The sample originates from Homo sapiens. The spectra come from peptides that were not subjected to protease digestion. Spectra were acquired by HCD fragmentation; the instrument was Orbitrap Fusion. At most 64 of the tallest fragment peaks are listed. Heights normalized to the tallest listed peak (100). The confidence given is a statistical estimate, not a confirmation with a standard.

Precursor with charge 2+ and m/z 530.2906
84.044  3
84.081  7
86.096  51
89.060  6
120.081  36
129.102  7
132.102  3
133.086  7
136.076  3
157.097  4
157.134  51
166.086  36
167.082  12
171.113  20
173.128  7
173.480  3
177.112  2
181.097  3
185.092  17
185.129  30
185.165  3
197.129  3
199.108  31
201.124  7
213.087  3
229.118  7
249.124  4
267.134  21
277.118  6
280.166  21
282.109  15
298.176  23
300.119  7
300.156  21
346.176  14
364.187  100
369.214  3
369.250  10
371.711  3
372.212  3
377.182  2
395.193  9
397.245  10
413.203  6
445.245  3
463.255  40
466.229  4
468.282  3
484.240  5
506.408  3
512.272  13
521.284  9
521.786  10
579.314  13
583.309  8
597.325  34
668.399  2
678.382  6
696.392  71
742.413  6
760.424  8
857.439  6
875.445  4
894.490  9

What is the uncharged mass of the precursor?
Multiplying (m/z − 1.00728) by 2 gives a neutral mass of 1058.567 Da.

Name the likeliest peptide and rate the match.
ALDPSLVPTF - 99%

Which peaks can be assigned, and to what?
86.096 → Imm-L/I
120.081 → Imm-F
157.097 → int(PS-CO)
157.134 → a2
166.086 → y1
167.082 → int(PS-H2O)
171.113 → int(PT-CO)
173.128 → int(SL-CO)
181.097 → int(PT-H2O)
185.092 → int(PS)
185.129 → b2
197.129 → int(VP)
199.108 → int(PT)
201.124 → int(SL)
213.087 → int(DP)
229.118 → int(LD)
249.124 → y2-H2O
267.134 → y2
280.166 → int(PSL-H2O)
282.109 → int(DPS-H2O)
298.176 → int(PSL)
300.119 → int(DPS)
300.156 → b3
346.176 → y3-H2O
364.187 → y3
397.245 → int(PSLV)
413.203 → int(LDPS)
445.245 → y4-H2O
463.255 → y4
466.229 → b5-H2O
484.240 → b5
521.284 → precursor-H2O²⁺
521.786 → precursor-H2O²⁺ 13C
579.314 → b6-H2O
597.325 → b6
668.399 → a7
678.382 → b7-H2O
696.392 → b7
742.413 → y7-H2O
760.424 → y7
857.439 → y8-H2O
875.445 → y8
894.490 → b9

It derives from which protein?
DNA damage-inducible transcript 4 protein (DDIT4, Q9NX09), residues 164 to 173.

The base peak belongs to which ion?
For m/z 364.187, the assignment is y3: the last 3 residues (PTF), charge 1+.